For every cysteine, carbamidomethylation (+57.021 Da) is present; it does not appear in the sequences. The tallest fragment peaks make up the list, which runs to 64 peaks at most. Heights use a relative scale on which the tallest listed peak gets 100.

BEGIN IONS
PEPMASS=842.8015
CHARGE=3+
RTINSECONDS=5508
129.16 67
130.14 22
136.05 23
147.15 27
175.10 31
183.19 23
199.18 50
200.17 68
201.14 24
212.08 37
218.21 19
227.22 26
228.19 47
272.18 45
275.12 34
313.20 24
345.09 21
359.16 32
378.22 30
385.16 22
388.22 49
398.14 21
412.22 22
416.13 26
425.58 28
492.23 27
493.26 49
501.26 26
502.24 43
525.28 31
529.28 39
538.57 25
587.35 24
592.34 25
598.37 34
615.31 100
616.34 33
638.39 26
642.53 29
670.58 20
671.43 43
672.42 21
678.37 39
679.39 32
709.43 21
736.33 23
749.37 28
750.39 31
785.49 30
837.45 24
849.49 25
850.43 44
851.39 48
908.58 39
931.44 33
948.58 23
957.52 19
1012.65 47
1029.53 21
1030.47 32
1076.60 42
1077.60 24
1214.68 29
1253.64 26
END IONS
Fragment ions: 147.15: y1 +K, 218.21: y2 +A, 502.24: y4 +HF, 736.33: y6 +SM[Oxidation], 849.49: y7 +L, 948.58: y8 +V, 1076.60: y10 +GA, 200.17: b2 +AK, 837.45: b9, 908.58: b10 +A, 129.16: y1-H2O, 183.19: b2-NH3 or y3++, 1077.60: y10 iso1
Best hit: AKPGASVLIAPNFAIGAVLSM[Oxidation]HFAK 0.99
Modified residues: oxidation on M21 | Chemical formula: C117H188N30O30S | Monoisotopic mass: 2525.3828 Da | Error: -0.1 ppm | Source protein: 4-hydroxy-tetrahydrodipicolinate reductase (dapB, A0QVR3) | Observed mass: 2525.383 Da | Residues whose order the peaks leave open: A1-K2, P3-I9, P11-I15, G16-A17, S20-M21, H22-F23

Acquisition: The sample analysed here came from Mycolicibacterium smegmatis. Recorded for this sample: material: whole cells; medium: Middlebrook 7H9; time: mid-exponential phase (OD600 0.8); genotype: wild type. The protease here was trypsin. What were the spectra measured on? Orbitrap Fusion. Expect fragment mass errors of up to 0.5 m/z.